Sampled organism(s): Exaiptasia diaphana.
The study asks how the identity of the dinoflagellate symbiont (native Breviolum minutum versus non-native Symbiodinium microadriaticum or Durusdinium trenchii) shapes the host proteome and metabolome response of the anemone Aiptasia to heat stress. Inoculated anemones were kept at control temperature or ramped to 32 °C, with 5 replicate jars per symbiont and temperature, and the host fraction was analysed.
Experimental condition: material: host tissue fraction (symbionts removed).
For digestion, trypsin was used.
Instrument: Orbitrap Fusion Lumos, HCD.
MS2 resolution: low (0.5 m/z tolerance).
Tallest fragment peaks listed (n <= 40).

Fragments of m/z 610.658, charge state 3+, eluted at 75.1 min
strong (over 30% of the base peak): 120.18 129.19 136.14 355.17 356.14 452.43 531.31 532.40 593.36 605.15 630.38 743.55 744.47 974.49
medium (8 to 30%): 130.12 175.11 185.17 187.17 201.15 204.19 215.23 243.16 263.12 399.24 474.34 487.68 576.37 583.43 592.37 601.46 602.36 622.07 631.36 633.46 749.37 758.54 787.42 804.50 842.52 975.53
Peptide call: QAFDNIDVAILVGAMPR
How sure: 99%
Lower-ranked matches: none in contention
Modified residues: none | Chemical formula: C81H132N22O24S | Intensity explained: 46% | Cleavages seen: 9 of 16 | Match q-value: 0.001 | From protein: Malate dehydrogenase (A0A913XKD0) | Residues: 76-92 | Species: Exaiptasia diaphana | Order not shown by the fragments: Q1-N5, I6-D7, A14-P16
Assignments:
  531.31 y5
  630.38 y6
  120.18 imm F
  743.55 y7
  974.49 b9
  532.40 y5 isotope
  452.43 b8++
  804.50 b7
  474.34 y4
  842.52 y16-H2O++
  787.42 b7-NH3
  631.36 y6 isotope
  175.11 y1
  487.68 b9++
  975.53 b9 isotope
  576.37 b5